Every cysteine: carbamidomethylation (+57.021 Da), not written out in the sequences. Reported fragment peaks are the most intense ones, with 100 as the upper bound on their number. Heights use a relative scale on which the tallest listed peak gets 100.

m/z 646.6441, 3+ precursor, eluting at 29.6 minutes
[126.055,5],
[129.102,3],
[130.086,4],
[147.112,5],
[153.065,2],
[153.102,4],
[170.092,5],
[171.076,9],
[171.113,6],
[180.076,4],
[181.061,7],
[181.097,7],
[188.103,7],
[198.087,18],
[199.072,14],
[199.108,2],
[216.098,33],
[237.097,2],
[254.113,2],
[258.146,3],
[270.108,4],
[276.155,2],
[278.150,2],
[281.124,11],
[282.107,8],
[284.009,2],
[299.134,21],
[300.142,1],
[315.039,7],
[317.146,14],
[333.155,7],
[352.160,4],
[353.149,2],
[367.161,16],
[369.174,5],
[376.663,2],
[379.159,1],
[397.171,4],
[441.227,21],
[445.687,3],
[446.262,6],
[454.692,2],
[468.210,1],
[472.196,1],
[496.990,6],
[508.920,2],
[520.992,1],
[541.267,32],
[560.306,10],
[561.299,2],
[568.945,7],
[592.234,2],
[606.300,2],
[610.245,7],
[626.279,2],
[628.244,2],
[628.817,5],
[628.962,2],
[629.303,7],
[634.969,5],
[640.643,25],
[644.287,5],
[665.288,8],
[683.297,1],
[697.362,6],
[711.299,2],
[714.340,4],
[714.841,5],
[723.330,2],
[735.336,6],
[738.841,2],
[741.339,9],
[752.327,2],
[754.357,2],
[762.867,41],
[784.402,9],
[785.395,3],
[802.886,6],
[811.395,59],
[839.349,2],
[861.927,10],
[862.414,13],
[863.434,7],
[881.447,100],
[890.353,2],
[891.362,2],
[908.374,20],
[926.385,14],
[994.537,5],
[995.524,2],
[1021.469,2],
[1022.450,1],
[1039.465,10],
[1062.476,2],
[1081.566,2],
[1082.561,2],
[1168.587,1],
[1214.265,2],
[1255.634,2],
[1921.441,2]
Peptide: QSTPPGDSSSLPSHNGLEK
Conf.: 99%
Other possibilities: n/a
Molecular formula: C80H128N24O32 | Calculated monoisotopic mass: 1936.9126 Da | Bond coverage: 15 of 18 | From protein: Beta-taxilin (TXLNB, Q8N3L3) | Order taken from the database: Q1-S2, G6-D7, G16-L17
Explained peaks:
m/z 147.112: y1
m/z 276.155: y2
m/z 446.262: y4
m/z 560.306: y5
m/z 697.362: y6
m/z 784.402: y7
m/z 881.447: y8
m/z 441.227: y8^2+
m/z 994.537: y9
m/z 1081.566: y10
m/z 1168.587: y11
m/z 1255.634: y12
m/z 714.340: y14^2+
m/z 762.867: y15^2+
m/z 811.395: y16^2+
m/z 541.267: y16^3+
m/z 861.927: y17^2+
m/z 216.098: b2
m/z 317.146: b3
m/z 683.297: b7
m/z 129.102: y1-H2O
m/z 130.086: y1-NH3
m/z 258.146: y2-H2O
m/z 863.434: y8-H2O
m/z 754.357: y15-NH3^2+
m/z 802.886: y16-NH3^2+
m/z 198.087: b2-H2O
m/z 199.072: b2-NH3
m/z 299.134: b3-H2O
m/z 397.171: b4-NH3
m/z 665.288: b7-H2O
m/z 752.327: b8-H2O
m/z 839.349: b9-H2O
m/z 926.385: b10-H2O
m/z 1039.465: b11-H2O
m/z 188.103: a2
m/z 640.643: parent-H2O^3+
m/z 171.113: int. GL
m/z 181.097: int. TP-H2O
m/z 199.108: int. TP
m/z 270.108: int. PGD
m/z 367.161: int. PPGD
m/z 606.300: int. PSHNGL
m/z 714.841: y14^2+ isotope
m/z 1082.561: y10 isotope

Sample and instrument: The origin of the sample is Homo sapiens. Digestion was done with trypsin. Fragmentation mode: HCD.